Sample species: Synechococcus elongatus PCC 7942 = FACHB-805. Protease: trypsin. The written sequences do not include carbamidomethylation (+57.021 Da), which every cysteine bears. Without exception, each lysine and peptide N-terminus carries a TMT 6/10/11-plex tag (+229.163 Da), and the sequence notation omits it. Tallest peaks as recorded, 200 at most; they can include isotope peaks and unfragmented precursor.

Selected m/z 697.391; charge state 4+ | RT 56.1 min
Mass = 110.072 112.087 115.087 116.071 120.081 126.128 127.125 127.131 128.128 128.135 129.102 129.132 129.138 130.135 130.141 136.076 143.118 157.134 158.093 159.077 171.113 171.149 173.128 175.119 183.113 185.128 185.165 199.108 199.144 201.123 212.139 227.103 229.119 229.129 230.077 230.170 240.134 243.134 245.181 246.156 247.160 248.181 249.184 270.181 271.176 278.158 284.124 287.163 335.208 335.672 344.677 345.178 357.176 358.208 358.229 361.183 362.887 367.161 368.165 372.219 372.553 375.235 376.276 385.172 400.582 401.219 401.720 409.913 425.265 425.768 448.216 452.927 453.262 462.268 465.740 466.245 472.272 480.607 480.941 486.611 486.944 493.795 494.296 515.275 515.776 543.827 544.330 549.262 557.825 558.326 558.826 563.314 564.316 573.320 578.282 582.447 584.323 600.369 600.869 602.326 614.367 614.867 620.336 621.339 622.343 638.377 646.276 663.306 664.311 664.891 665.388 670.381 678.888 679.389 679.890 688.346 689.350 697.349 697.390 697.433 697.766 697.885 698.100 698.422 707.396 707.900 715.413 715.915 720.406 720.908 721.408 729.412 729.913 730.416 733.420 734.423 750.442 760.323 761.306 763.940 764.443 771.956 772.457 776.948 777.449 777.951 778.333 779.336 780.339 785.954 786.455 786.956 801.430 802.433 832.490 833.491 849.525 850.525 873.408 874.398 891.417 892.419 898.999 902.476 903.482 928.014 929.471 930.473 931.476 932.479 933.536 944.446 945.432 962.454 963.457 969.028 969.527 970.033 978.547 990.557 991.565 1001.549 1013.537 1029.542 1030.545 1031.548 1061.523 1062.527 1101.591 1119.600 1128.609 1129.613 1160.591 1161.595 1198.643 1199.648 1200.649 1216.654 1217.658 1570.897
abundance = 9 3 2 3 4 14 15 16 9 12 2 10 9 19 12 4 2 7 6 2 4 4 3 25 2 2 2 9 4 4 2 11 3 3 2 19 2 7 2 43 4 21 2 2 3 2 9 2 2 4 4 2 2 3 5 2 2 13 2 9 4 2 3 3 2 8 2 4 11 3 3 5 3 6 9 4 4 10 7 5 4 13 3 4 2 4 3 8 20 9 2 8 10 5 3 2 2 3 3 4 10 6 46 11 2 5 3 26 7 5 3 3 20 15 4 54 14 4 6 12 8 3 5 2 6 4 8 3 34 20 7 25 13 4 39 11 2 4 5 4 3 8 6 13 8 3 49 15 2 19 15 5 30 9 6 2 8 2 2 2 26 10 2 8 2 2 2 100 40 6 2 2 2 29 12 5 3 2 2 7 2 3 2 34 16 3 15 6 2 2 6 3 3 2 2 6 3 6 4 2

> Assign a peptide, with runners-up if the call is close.
FKDHQLETLPEGTVIGTSSLR
Probability correct: 99%

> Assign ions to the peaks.
immonium H at 110.072 | immonium R-NH3 at 112.087 | immonium F at 120.081 | reporter at 126.128 | reporter at 127.125 | reporter at 127.131 | reporter at 128.128 | reporter at 128.135 | reporter at 129.132 | reporter at 129.138 | reporter at 130.135 | reporter at 130.141 | y1-NH3 at 158.093 | y1 at 175.119 | intact tag at 230.170 | internal-VIG at 270.181 | y2-NH3 at 271.176 | internal-PEG at 284.124 | y3-NH3 at 358.208 | b5^3 at 372.219 | b5^3+i at 372.553 | y3 at 375.235 | internal-PEGT at 385.172 | b6^3 at 409.913 | b3^2 at 425.265 | b3^2+i at 425.768 | b7^3 at 452.927 | b7^3+i at 453.262 | y4 at 462.268 | b8^3 at 486.611 | b8^3+i at 486.944 | b4^2 at 493.795 | b4^2+i at 494.296 | b5^2 at 557.825 | b5^2+i at 558.326 | b5^2+2i at 558.826 | y5 at 563.314 | y6-H2O at 602.326 | b6^2 at 614.367 | b6^2+i at 614.867 | y6 at 620.336 | y6+i at 621.339 | y6+2i at 622.343 | b7-NH3^2 at 670.381 | b7^2 at 678.888 | b7^2+i at 679.389 | b7^2+2i at 679.890 | precursor^4 at 697.390 | y7-H2O at 715.413 | b8-H2O^2 at 720.406 | b8-H2O^2+i at 720.908 | b8-H2O^2+2i at 721.408 | b8^2 at 729.412 | b8^2+i at 729.913 | b8^2+2i at 730.416 | y7 at 733.420 | y7+i at 734.423 | b9-H2O^2 at 776.948 | b9-H2O^2+i at 777.449 | b9-H2O^2+2i at 777.951 | b9^2 at 785.954 | b9^2+i at 786.455 | b9^2+2i at 786.956 | y8 at 832.490 | y8+i at 833.491 | b3 at 849.525 | b3+i at 850.525 | b11^2 at 898.999 | y9 at 933.536 | b13-H2O^2 at 969.028 | b13-H2O^2+i at 969.527 | b13-H2O^2+2i at 970.033 | y10 at 990.557 | y10+i at 991.565 | y11-H2O at 1101.591 | y11 at 1119.600 | y12-H2O at 1198.643 | y12 at 1216.654 | y12+i at 1217.658 | b9 at 1570.897

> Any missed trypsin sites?
Yes, 1: after K2.

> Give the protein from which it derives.
Porphobilinogen deaminase (hemC, Q31PM2), residues 117 to 137 (not unique: other genes encoding it, 1).

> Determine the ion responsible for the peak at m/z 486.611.
m/z 486.611 is labelled b8^3, which refers to the first 8 residues (FKDHQLET), charge 3+.

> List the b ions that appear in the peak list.
b3, b4, b5, b6, b7, b8, b9 and b11.